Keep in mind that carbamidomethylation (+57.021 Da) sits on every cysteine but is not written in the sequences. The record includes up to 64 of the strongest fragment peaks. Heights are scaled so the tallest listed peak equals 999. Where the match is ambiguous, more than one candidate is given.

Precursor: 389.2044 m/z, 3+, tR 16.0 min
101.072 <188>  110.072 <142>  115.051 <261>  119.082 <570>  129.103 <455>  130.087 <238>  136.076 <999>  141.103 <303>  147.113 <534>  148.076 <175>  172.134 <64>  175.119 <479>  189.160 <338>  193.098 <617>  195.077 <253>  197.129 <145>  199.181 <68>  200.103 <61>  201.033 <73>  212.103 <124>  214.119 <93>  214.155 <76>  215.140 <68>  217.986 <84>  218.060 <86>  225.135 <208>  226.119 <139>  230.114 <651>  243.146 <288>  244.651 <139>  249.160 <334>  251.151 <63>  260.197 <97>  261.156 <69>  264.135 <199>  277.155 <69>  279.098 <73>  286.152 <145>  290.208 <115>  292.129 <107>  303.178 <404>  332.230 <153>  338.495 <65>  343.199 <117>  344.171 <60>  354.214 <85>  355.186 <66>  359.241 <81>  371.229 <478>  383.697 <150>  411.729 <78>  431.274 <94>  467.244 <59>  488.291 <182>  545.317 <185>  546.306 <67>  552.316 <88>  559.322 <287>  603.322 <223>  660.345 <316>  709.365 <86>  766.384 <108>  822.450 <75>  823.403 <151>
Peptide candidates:
- TQLYDK(+114.04)QR - 99%
Modified residues: a diglycine remnant of ubiquitin on K6; Formula: C49H80N16O17; Error: +2.3 ppm; Source protein: Transmembrane emp24 domain-containing protein 9 (TMED9, Q9BVK6); Residues: 66-73; Protein's organism: Homo sapiens; Neutral mass: 1164.591 Da
Fragment assignments:
101.072	imm Q
136.076	imm Y
175.119	y1
212.103	b2-H2O
230.114	b2
286.152	y2-NH3
303.178	y2
343.199	b3
545.317	y3
660.345	y4
823.403	y5

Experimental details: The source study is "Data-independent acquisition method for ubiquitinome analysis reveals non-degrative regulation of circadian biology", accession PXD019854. Source species: Homo sapiens. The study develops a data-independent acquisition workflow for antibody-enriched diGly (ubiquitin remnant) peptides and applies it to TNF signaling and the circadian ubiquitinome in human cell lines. The sample: strain: U2OS; material: cells; treatment: MG132 (proteasome inhibitor); dose: 10 µM; time: 4 h; medium: DMEM with 10% fetal bovine serum; extract: diGly (K-ε-GG) antibody enrichment; fraction: pool P1. The peptides result from digestion with trypsin. Recorded with HCD fragmentation (instrument: Q Exactive).